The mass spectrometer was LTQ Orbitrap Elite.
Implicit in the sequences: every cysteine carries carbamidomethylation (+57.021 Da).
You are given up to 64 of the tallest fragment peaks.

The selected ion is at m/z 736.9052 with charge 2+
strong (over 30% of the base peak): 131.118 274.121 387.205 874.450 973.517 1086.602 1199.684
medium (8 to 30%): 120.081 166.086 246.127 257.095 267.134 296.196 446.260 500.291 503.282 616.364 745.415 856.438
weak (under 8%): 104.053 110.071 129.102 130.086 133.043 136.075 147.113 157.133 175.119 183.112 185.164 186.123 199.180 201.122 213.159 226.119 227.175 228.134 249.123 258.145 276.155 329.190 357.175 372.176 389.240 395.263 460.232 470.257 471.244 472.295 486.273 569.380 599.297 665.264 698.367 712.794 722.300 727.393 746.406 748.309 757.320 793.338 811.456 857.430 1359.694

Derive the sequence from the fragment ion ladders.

The uncharged mass of the precursor at m/z 736.9052 (2+) is 1471.796 Da.

With water plus a proton (19.018) as the starting point, the y ladder from the C-terminus reads:
y1 147.113: +128.095 = K
y2 276.155: +129.042 = E
y3 389.240: +113.085 = L/I
y4 446.260: +57.020 = G
y5 503.282: +57.022 = G
y6 616.364: +113.082 = L/I
y8 874.450: +258.086 = tentatively E + E
y9 973.517: +99.067 = V
y10 1086.602: +113.085 = L/I
y11 1199.684: +113.082 = L/I
MH+ exceeds the last y ion by 273.12, corresponding to a gap (could be C(+57.02) + L/I, or S + W, in either order)

b series read N-terminus first; origin at a proton (1.007):
b2 274.121: +273.114 = a gap (could be C(+57.02) + L/I, or S + W, in either order)
b3 387.205: +113.084 = L/I
b4 500.291: +113.086 = L/I

From these steps alone: {273.114}LLV{258.086}LGGLEK. I and L are not distinguished.

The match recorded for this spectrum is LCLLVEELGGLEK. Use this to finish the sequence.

LC(+57.02) weighs 273.115, for the gap of 273.114.
EE weighs 258.085, for the gap of 258.086.
The whole peptide comes to 1471.796 Da, against 1471.796 measured.

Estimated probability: 0.99
Annotation: 129.102 is y1-H2O, 130.086 is y1-NH3, 133.043 is imm C(cam), 147.113 is y1, 185.164 is int(LV-CO), 199.180 is int(LL-CO), 213.159 is int(LV), 227.175 is int(LL), 228.134 is int(LGG), 246.127 is a2, 258.145 is y2-H2O, 274.121 is b2, 276.155 is y2, 357.175 is int(ELGG), 372.176 is int(EEL), 387.205 is b3, 389.240 is y3, 446.260 is y4, 471.244 is int(LVEE), 472.295 is a4, 486.273 is int(CLLV), 500.291 is b4, 503.282 is y5, 616.364 is y6, 727.393 is y7-H2O, 856.438 is y8-H2O, 857.430 is y8-H2O iso1, 874.450 is y8, 973.517 is y9, 1086.602 is y10, 1199.684 is y11